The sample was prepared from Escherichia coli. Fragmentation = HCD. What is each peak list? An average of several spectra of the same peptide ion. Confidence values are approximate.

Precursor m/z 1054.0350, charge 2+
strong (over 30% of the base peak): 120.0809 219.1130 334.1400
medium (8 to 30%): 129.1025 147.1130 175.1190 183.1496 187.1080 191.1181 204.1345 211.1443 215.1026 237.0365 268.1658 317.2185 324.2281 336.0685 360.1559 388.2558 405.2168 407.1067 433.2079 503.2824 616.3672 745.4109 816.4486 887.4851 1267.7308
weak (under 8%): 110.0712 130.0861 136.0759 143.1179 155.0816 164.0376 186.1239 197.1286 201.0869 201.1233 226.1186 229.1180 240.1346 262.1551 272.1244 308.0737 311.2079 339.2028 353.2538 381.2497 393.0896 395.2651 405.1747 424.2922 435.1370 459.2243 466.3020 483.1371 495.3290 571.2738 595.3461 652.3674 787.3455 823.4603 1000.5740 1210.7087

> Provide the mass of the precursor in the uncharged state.
2106.055 Da [(m/z − 1.00728) × 2].

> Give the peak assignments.
immonium F = 120.08, y1-H2O = 129.10, y1-NH3 = 130.09, y1 = 147.11, int. GP = 155.08, int. PL-CO = 183.15, y2-H2O = 186.12, y2-NH3 = 187.11, a2 = 191.12, int. AE = 201.09, int. LD-CO = 201.12, y2 = 204.13, int. PL = 211.14, int. DV = 215.10, b2 = 219.11, int. AGP = 226.12, int. LD = 229.12, int. GPL = 268.17, int. AAE = 272.12, y3 = 317.22, int. PLL = 324.23, b3 = 334.14, int. AGPL = 339.20, int. GPLL = 381.25, y4 = 388.26, int. PLLA = 395.27, a4 = 405.22, b4 = 433.21, int. PLLAA = 466.30, y5 = 503.28, int. PLLAAE = 595.35, y6 = 616.37, y7 = 745.41, y8 = 816.45, y9 = 887.49, y10 = 1000.57, y12 = 1210.71, y13 = 1267.73

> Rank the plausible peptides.
FADVAC[Hex]AGPLLAAELDALGK 99%

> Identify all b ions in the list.
b2, b3 and b4.

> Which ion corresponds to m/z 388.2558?
The peak at m/z 388.2558 is assigned to y4, which represents the last 4 residues (ALGK), charge 1+.

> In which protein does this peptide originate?
Phosphoglycerate kinase (pgk, P0A799), residues 157 to 176.

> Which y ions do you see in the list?
y1, y2, y3, y4, y5, y6, y7, y8, y9, y10, y12 and y13.